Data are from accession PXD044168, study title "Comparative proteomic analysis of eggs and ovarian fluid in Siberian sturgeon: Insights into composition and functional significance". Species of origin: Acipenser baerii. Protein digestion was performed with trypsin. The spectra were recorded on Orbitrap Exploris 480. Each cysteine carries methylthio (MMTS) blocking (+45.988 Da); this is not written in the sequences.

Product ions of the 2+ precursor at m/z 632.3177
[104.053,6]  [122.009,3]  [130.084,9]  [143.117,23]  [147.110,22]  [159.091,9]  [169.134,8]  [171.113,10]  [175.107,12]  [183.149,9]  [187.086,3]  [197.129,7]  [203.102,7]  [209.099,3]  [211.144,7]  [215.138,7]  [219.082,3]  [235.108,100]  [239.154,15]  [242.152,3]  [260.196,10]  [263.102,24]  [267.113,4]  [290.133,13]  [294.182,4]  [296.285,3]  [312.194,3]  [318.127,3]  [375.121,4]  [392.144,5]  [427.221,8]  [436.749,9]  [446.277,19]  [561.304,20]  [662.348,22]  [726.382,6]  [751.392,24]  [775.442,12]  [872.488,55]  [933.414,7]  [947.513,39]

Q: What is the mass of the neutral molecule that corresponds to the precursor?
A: First m/z − 1.00728, then × 2: 1262.621 Da.

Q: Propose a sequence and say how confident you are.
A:
1. DFEPLTN[Deamidated]WLK (secure, 99%)

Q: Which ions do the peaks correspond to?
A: 260.196 [y(2)], 446.277 [y(3)], 561.304 [y(4)], 662.348 [y(5)], 775.442 [y(6)], 872.488 [y(7)], 436.749 [y(7)++], 263.102 [b(2)], 392.144 [b(3)], 130.084 [y(1)-NH3], 235.108 [a(2)], 183.149 [int. PL-CO], 197.129 [int. LT-H2O], 211.144 [int. PL], 215.138 [int. LT], 294.182 [int. PLT-H2O], 312.194 [int. PLT], 427.221 [int. PLTN[Deamidated]], 726.382 [int. PLTN[Deamidated]WL], 159.091 [imm(W)]

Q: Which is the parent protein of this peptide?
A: Endoplasmin (EOD39_4574, A0A444UI11, Acipenser ruthenus), residues 556 to 565; it is shared, with other genes numbering 1.

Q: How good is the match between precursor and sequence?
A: m/z (calc) = 632.3164; error = +2.0 ppm.

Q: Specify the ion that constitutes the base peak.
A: m/z 235.108 is due to a(2), that is, the first 2 residues (DF), charge 1+, minus CO.